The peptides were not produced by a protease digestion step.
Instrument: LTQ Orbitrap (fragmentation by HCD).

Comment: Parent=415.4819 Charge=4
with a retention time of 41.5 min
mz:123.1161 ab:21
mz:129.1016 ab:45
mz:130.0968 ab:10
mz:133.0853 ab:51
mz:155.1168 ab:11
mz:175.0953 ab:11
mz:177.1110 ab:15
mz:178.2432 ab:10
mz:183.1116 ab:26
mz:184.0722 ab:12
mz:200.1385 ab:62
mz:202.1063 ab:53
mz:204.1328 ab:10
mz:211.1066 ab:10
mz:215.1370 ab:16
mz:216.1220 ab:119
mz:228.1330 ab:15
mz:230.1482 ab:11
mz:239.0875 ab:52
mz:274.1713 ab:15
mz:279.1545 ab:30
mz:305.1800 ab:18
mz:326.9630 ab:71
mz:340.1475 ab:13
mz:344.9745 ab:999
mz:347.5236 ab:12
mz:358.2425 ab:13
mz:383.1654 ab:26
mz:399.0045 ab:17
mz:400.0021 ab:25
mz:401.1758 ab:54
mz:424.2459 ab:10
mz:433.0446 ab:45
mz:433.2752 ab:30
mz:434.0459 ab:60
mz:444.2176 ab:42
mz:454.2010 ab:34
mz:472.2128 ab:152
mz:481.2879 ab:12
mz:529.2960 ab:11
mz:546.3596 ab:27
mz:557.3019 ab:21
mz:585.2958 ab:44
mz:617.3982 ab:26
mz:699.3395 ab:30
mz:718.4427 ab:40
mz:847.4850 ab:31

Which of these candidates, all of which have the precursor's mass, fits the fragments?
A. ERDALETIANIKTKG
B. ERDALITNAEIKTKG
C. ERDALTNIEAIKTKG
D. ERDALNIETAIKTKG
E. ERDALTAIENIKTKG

Select D (ERDALNIETAIKTKG). Matched b and y ion counts: 8 for A, 9 for B, 9 for C, 12 for D and 8 for E.

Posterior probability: 0.99
Assignments:
| m/z | ion |
|---|---|
| 472.21 | b4 |
| 401.18 | b3 |
| 585.30 | b5 |
| 444.22 | a4 |
| 718.44 | y7 |
| 454.20 | b4-18 |
| 847.49 | y8 |
| 433.28 | y4 |
| 699.34 | b6 |
| 546.36 | y5 |
| 617.40 | y6 |
| 383.17 | b3-18 |
| 557.30 | a5 |
| 305.18 | y3 |
| 358.24 | int(KTK) |
| 529.30 | y10-17^2 |
| 424.25 | y8^2 |
| 204.13 | y2 |